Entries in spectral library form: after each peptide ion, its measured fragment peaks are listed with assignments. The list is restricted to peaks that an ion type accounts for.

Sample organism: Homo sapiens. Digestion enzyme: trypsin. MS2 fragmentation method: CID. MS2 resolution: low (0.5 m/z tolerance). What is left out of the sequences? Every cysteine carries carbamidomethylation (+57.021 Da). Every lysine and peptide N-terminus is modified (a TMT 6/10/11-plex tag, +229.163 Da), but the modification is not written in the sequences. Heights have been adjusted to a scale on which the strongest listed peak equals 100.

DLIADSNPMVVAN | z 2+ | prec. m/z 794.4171
303.17 ... 29% [y3],
571.37 ... 21% [b3],
630.23 ... 41% [y6],
631.22 ... 7% [y6 13C],
642.33 ... 15% [b4],
757.30 ... 11% [b5],
758.37 ... 5% [b5 13C],
785.55 ... 13% [precursor-H2O++],
844.42 ... 10% [b6],
929.47 ... 9% [y9-NH3],
958.37 ... 67% [b7],
1186.74 ... 18% [b9],
1285.67 ... 100% [b10],
1286.78 ... 29% [b10 13C],
1384.75 ... 18% [b11],
1385.67 ... 6% [b11 13C]
Estimated probability: 99%